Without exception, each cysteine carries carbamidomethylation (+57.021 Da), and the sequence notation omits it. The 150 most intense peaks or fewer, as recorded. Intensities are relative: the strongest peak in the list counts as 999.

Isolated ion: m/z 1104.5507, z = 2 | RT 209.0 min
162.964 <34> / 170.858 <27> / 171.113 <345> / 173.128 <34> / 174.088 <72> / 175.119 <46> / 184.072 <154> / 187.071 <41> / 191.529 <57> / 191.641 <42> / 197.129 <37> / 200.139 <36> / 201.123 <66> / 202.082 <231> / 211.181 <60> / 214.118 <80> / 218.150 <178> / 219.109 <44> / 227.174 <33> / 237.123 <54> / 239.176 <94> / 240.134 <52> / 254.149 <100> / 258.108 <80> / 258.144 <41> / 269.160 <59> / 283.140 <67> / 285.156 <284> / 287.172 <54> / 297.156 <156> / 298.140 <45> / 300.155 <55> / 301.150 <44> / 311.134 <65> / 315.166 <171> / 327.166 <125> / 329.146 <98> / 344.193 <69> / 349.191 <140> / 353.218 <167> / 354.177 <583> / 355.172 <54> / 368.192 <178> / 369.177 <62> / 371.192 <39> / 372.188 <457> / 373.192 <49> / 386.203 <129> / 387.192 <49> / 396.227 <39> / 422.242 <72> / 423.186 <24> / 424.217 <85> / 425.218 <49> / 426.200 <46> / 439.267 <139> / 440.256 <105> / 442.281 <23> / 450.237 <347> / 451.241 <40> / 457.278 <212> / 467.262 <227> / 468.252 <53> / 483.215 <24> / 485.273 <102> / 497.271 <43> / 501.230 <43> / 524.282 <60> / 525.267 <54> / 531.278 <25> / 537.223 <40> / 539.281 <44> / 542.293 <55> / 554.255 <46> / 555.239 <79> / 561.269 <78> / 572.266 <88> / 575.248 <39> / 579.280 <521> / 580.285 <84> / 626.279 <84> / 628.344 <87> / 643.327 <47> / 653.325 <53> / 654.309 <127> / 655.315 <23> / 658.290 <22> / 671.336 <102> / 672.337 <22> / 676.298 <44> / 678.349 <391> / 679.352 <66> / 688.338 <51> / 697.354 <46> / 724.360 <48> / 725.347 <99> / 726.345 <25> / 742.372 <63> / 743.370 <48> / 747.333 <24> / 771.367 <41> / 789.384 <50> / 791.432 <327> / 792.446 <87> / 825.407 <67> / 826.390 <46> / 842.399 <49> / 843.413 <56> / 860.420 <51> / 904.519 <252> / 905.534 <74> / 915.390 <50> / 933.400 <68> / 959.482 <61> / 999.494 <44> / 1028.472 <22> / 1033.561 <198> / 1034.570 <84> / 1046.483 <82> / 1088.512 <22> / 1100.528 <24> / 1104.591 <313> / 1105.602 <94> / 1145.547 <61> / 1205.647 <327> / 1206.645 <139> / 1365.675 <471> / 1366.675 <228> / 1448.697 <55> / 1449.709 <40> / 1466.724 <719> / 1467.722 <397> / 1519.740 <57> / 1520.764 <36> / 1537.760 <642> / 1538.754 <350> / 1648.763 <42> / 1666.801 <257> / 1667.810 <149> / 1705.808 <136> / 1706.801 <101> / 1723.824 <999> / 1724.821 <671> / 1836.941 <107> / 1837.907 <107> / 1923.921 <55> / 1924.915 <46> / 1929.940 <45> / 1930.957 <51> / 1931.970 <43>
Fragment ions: [(1723.824, "y16"), (1466.724, "y13"), (1724.821, "y16 iso1"), (1537.760, "y14"), (354.177, "b4-H2O"), (579.280, "y5"), (1365.675, "y12"), (372.188, "b4"), (1467.722, "y13 iso1"), (678.349, "y6"), (1538.754, "y14 iso1"), (450.237, "y4"), (171.113, "b2"), (791.432, "y7"), (1205.647, "y11"), (285.156, "b3"), (1666.801, "y15"), (904.519, "y8"), (202.082, "NS internal"), (1366.675, "y12 iso1"), (467.262, "b5-H2O"), (457.278, "a5"), (1033.561, "y9"), (218.150, "y2"), (315.166, "NSL internal"), (297.156, "NSL-H2O internal"), (184.072, "NS-H2O internal"), (1667.810, "y15 iso1"), (349.191, "y3"), (1206.645, "y11 iso1"), (1705.808, "y16-H2O"), (654.309, "b7-NH3"), (671.336, "b7"), (485.273, "b5"), (1706.801, "y16-H2O iso1"), (725.347, "b8-NH3"), (580.285, "y5 iso1"), (1034.570, "y9 iso1"), (258.108, "GEA internal"), (214.118, "VN internal"), (561.269, "y5-H2O"), (174.088, "NS-CO internal"), (344.193, "a4"), (283.140, "VNS-H2O internal"), (825.407, "b9-H2O"), (679.352, "y6 iso1"), (201.123, "y2-NH3"), (742.372, "b8"), (524.282, "b6-H2O"), (1519.740, "y14-H2O"), (843.413, "b9"), (542.293, "b6"), (300.155, "LGE internal"), (525.267, "b6-NH3"), (653.325, "b7-H2O"), (240.134, "SLG-H2O internal"), (373.192, "b4 iso1"), (724.360, "b8-H2O"), (743.370, "b8 iso1"), (826.390, "b9-NH3"), (301.150, "VNS internal"), (187.071, "GE internal"), (258.144, "SLG internal"), (451.241, "y4 iso1"), (371.192, "LGEA internal"), (200.139, "y2-H2O"), (227.174, "LL internal"), (726.345, "b8-NH3 iso1"), (655.315, "b7-NH3 iso1"), (672.337, "b7 iso1")]
Candidate sequences:
- AVNSLGEATCTAELLVETMAK, probability 99%
Chemical formula: C92H158N24O34S2
Calculated mass: 2207.0814 Da
Precursor error: +2.5 ppm
Intensity explained: 72%
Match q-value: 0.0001
Measured neutral mass: 2207.087 Da
Order taken from the database: A1-V2, T11-A12, A20-K21

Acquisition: The sample was obtained from Taeniopygia guttata. Recorded for this sample: run type: fraction series; extract: RIPA buffer protein extract, SDS-PAGE in-gel tryptic digest. Proteolytic enzyme: trypsin. Instrument used: Q Exactive. Fragmentation used: HCD.